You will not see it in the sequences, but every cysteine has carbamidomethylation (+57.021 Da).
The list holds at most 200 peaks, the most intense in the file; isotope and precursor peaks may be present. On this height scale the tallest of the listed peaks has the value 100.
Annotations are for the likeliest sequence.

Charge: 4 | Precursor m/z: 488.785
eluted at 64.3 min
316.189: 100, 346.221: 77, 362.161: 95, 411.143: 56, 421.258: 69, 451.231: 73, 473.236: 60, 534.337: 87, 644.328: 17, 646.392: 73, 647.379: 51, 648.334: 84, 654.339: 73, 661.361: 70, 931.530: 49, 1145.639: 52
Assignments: 646.392: y6+, 931.530: y9+ +GEV, 1145.639: y11+ +LT, 661.361: y13-H2O++, 316.189: internal-ITT, 421.258: internal-ILHG
Candidate: AITTILHGLTGEVTVNGKK 0.60; or other 0.40
Precursor neutral mass: 1951.111 Da

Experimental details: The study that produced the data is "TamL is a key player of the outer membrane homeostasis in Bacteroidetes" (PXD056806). Biological source: Flavobacterium johnsoniae. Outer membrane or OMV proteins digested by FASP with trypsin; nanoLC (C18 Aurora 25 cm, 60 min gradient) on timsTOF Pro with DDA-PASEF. Conditions of this sample: medium: CYE medium. enzyme=trypsin. Mass spectrometer used: timsTOF Pro.